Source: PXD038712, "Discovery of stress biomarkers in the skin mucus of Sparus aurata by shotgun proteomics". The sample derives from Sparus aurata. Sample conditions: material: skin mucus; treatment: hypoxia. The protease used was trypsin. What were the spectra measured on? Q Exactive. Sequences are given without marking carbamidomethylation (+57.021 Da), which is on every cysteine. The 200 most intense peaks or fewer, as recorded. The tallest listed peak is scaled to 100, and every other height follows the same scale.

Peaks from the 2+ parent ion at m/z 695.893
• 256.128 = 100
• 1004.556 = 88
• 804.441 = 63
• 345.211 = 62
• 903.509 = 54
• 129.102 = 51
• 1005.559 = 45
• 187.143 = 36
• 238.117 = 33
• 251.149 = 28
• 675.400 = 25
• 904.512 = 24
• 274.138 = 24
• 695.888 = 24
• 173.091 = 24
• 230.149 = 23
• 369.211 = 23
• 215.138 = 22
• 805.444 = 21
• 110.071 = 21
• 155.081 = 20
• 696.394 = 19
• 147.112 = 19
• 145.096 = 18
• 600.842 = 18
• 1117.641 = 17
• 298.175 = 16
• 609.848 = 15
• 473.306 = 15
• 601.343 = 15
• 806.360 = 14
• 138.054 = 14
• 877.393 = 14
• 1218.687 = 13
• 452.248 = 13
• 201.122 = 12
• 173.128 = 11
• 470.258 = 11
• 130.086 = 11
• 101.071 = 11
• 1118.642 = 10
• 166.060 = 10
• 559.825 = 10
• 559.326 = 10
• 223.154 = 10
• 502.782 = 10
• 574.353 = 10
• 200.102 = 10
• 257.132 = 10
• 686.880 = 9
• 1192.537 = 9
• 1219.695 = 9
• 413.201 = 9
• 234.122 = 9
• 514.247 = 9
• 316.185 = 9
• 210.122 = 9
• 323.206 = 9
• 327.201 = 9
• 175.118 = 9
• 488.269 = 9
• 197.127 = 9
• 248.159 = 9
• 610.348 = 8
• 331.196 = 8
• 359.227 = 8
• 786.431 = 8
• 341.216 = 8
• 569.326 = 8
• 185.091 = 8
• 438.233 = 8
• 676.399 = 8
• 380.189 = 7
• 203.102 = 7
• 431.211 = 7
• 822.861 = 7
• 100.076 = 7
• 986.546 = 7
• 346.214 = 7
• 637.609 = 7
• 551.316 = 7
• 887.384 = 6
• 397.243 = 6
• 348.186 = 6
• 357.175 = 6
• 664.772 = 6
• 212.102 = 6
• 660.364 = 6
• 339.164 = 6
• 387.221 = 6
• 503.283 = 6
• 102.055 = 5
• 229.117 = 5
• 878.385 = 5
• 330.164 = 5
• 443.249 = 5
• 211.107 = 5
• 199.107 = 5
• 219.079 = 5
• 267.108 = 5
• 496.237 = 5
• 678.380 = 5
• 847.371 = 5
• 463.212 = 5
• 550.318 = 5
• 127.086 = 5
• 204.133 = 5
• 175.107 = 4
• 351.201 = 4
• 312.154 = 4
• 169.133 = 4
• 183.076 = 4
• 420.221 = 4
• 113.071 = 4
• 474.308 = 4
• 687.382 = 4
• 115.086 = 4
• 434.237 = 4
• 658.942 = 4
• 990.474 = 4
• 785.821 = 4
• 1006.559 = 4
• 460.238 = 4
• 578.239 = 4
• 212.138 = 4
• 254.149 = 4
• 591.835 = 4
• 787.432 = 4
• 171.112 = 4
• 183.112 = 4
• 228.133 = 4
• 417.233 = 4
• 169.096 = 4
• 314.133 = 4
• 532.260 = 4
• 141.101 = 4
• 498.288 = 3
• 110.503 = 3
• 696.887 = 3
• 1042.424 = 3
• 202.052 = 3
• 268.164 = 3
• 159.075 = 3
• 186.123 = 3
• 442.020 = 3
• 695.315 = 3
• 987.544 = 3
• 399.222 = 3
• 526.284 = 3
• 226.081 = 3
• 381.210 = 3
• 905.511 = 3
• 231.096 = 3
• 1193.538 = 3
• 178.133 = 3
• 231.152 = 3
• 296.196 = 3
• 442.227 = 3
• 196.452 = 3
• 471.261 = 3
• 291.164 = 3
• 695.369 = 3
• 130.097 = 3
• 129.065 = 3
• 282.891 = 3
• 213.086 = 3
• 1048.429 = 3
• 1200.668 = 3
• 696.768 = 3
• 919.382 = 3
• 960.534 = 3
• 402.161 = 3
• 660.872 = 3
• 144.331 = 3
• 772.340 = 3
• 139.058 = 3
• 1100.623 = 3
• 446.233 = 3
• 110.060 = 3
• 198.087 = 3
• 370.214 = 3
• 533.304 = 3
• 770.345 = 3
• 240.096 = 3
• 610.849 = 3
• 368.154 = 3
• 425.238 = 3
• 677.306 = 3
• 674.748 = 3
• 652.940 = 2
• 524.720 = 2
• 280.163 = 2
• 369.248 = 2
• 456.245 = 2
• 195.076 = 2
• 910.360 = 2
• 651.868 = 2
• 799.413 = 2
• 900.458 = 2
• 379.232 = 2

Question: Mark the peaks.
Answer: 147.112 is y1, 248.159 is y2, 345.211 is y3, 473.306 is y4, 574.353 is y5, 675.400 is y6, 804.441 is y7, 903.509 is y8, 1004.556 is y9, 502.782 is y9²⁺, 1117.641 is y10, 559.326 is y10²⁺, 1218.687 is y11, 609.848 is y11²⁺, 660.364 is y12²⁺, 173.091 is b2, 274.138 is b3, 387.221 is b4, 488.269 is b5, 129.102 is y1-H2O, 130.086 is y1-NH3, 230.149 is y2-H2O, 327.201 is y3-H2O, 786.431 is y7-H2O, 443.249 is y8-H2O²⁺, 986.546 is y9-H2O, 1100.623 is y10-NH3, 550.318 is y10-H2O²⁺, 1200.668 is y11-H2O, 600.842 is y11-H2O²⁺, 155.081 is b2-H2O, 256.128 is b3-H2O, 369.211 is b4-H2O, 470.258 is b5-H2O, 569.326 is b6-H2O, 799.413 is b8-H2O, 900.458 is b9-H2O, 145.096 is a2, 359.227 is a4, 686.880 is parent-H2O²⁺, 695.888 is parent²⁺, 171.112 is internal PT-CO, 173.128 is internal TV-CO, 175.107 is internal TT-CO, 183.112 is internal TV-H2O, 185.091 is internal TT-H2O, 187.143 is internal TL-CO, 197.127 is internal TL-H2O, 199.107 is internal PT, 201.122 is internal TV, 203.102 is internal TT, 211.107 is internal VE-H2O, 213.086 is internal ET-H2O, 215.138 is internal TL, 229.117 is internal VE, 231.096 is internal ET, 298.175 is internal TTL-H2O, 312.154 is internal TVE-H2O, 316.185 is internal TTL, 330.164 is internal TVE, 331.196 is internal TTK, 417.233 is internal TTLT, 431.211 is internal TVET, 460.238 is internal ETTK, 102.055 is imm(E), 231.152 is y2-H2O iso1, 257.132 is b3-H2O iso1, 346.214 is y3 iso1, 370.214 is b4-H2O iso1, 471.261 is b5-H2O iso1, 474.308 is y4 iso1, 503.283 is y9²⁺ iso1, 559.825 is y10²⁺ iso1, 601.343 is y11-H2O²⁺ iso1, 610.348 is y11²⁺ iso1, 610.849 is y11²⁺ iso2, 660.872 is y12²⁺ iso1, 676.399 is y6 iso1, 687.382 is parent-H2O²⁺ iso1, 696.394 is parent²⁺ iso1, 787.432 is y7-H2O iso1, 805.444 is y7 iso1, 904.512 is y8 iso1, 905.511 is y8 iso2, 987.544 is y9-H2O iso1, 1005.559 is y9 iso1, 1006.559 is y9 iso2, 1118.642 is y10 iso1, 1219.695 is y11 iso1

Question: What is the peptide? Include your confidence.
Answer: ATTLTVETTKPTK
Estimated confidence: 99%
Runners-up: n/a

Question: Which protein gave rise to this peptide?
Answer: VWFD domain-containing protein (A0A671UB16), residues 1268 to 1280.

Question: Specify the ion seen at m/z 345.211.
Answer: What appears at m/z 345.211 is y3, namely the last 3 residues (PTK), charge 1+.

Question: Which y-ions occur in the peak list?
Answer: y1, y2, y3, y4, y5, y6, y7, y8, y9, y10, y11 and y12.

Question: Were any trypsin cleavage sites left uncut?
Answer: There are none.